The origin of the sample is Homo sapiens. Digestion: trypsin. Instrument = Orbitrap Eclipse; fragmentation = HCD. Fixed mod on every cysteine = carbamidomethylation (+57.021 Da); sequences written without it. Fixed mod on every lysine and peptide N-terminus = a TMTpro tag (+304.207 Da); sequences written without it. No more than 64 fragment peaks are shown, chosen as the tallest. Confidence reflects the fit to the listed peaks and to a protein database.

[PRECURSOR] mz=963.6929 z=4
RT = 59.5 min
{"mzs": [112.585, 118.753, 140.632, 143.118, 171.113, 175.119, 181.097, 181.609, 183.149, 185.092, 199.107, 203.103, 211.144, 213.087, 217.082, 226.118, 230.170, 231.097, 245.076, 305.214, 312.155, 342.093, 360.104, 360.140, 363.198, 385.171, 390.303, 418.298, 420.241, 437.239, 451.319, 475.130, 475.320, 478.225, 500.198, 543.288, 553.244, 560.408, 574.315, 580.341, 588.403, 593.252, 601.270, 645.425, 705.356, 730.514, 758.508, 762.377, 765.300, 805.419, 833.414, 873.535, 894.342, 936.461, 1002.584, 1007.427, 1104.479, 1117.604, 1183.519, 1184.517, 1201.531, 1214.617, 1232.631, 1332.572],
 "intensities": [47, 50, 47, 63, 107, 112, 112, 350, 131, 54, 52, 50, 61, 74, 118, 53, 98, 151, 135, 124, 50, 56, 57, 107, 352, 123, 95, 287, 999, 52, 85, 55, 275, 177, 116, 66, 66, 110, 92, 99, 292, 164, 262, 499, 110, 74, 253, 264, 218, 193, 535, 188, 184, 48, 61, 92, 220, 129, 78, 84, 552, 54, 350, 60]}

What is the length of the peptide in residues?
The peptide has 34 residues.

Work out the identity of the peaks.
143.118: int(GL-CO) | 171.113: int(GL) | 175.119: y1 | 181.097: int(PT-H2O) | 183.149: int(PL-CO) | 185.092: int(DP-CO) | 199.107: int(PT) | 203.103: int(TE-CO) | 211.144: int(PL) | 213.087: int(DP) | 217.082: int(DT) | 231.097: int(TE) | 245.076: int(DE) | 305.214: whole tag | 342.093: int(DED-H2O) | 360.104: int(DED) | 360.140: int(TEE) | 363.198: y3 | 385.171: int(DPTA) | 390.303: a1 | 418.298: b1 | 437.239: int(PPLE) | 475.130: int(DEDD) | 475.320: b2 | 478.225: y4 | 500.198: int(PTADD) | 560.408: a3 | 588.403: b3 | 593.252: y5 | 601.270: y11^2 | 645.425: b4 | 730.514: a5 | 758.508: b5 | 765.300: y7 | 873.535: b6 | 894.342: y8 | 1002.584: b7 | 1007.427: y9 | 1104.479: y10 | 1117.604: b8 | 1183.519: y11-H2O | 1184.517: y11-H2O+i | 1201.531: y11 | 1214.617: b9-H2O | 1232.631: b9 | 1332.572: y12

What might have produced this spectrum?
{"LGLGIDEDDPTADDTSAAVTEEMPPLEGDDDTSR": "99%"}

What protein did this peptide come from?
Heat shock protein HSP 90-alpha (HSP90AA1, P07900), residues 694 to 727.

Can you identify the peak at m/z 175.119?
m/z 175.119 = y1; the last residue (R), charge 1+.

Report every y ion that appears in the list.
y1, y3, y4, y5, y7, y8, y9, y10, y11 and y12.